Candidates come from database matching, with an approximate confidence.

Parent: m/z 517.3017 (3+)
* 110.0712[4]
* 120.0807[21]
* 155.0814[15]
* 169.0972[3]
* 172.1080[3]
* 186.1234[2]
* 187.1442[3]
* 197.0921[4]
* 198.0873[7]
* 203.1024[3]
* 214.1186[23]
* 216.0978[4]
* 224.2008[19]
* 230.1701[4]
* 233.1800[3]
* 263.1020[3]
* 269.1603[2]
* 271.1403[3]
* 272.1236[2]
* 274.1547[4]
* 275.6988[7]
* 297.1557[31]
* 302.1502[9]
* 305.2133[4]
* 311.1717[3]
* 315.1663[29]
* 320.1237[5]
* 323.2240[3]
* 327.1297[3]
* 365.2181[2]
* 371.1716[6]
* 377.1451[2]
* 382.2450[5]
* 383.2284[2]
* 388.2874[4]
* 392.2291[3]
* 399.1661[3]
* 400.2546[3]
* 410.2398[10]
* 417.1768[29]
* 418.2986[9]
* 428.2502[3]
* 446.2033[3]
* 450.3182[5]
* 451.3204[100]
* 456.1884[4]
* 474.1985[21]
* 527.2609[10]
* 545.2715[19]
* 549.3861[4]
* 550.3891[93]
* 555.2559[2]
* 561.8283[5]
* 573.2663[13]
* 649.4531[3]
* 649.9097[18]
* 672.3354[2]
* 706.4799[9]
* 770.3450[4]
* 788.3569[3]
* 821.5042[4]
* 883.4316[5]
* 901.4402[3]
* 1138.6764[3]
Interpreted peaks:
451.32	y1
550.39	y2
275.70	y2++
649.45	y3
706.48	y4
821.50	y5
561.83	y8++
214.12	b2
315.17	b3
428.25	b4
901.44	b9
197.09	b2-NH3
297.16	b3-H2O
410.24	b4-H2O
883.43	b9-H2O
186.12	a2
400.25	a4
155.08	internal PG
198.09	internal NT-H2O
216.10	internal NT
263.10	internal FD
272.12	internal DGV
302.15	internal PGF
320.12	internal GFD
377.15	internal GFDG
417.18	internal PGFD
474.20	internal PGFDG
573.27	internal PGFDGV
120.08	immonium F
305.21	whole tag
Best candidate: VNTIPGFDGVVK(tmtpro)
Confidence in the match: confident
Other possibilities: -
Modifications: a TMTpro tag on K12
Formula: C65[13C]7H117N15[15N]2O20
Calculated mass: 1548.8836 Da
Precursor error: -0.2 ppm
Explained intensity: 73%
From protein: Propionyl-CoA carboxylase alpha chain, mitochondrial (Pcca, Q91ZA3)
Location: 185-196
Species: Mus musculus

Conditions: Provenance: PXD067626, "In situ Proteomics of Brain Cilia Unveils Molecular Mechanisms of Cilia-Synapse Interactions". The specimen is from Mus musculus. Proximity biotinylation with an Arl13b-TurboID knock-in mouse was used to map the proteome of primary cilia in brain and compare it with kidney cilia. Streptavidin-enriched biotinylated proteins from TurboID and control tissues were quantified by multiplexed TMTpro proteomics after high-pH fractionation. The sample: extract: streptavidin-enriched biotinylated proteins; fraction: fraction 6. The proteins were cleaved with trypsin. Precursor fragmentation: HCD.